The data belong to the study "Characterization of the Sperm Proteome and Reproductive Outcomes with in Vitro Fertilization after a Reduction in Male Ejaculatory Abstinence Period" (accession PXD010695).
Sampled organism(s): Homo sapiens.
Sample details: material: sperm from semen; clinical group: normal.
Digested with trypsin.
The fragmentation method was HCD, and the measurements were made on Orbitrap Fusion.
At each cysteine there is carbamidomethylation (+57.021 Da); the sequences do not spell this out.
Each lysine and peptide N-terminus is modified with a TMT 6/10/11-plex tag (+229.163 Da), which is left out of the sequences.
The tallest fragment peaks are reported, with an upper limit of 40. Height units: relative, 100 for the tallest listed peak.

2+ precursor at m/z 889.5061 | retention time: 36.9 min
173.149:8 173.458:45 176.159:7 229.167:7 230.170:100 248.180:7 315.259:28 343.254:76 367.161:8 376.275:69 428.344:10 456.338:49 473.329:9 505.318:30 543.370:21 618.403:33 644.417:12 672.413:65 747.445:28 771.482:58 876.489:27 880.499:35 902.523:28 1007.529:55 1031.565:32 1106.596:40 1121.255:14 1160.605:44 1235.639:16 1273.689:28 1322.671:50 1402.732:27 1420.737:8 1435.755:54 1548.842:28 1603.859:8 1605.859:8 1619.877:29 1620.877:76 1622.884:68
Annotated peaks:
- 376.275: y1
- 505.318: y2
- 618.403: y3
- 747.445: y4
- 876.489: y5
- 1007.529: y6
- 1106.596: y7
- 1235.639: y8
- 1322.671: y9
- 1435.755: y10
- 343.254: b1
- 456.338: b2
- 543.370: b3
- 672.413: b4
- 771.482: b5
- 902.523: b6
- 1031.565: b7
- 1160.605: b8
- 1273.689: b9
- 1402.732: b10
- 315.259: a1
- 428.344: a2
- 644.417: a4
- 880.499: parent-H2O++
- 230.170: cleaved tag
Top candidate: LLSEVMEELEK (prob. 0.99)
PTMs: only the fixed ones
Monoisotopic mass: 1776.9949 Da
Bonds covered: 10 of 10
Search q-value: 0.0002
Taxon: Homo sapiens
Precursor neutral mass: 1776.998 Da
Order not shown by the fragments: none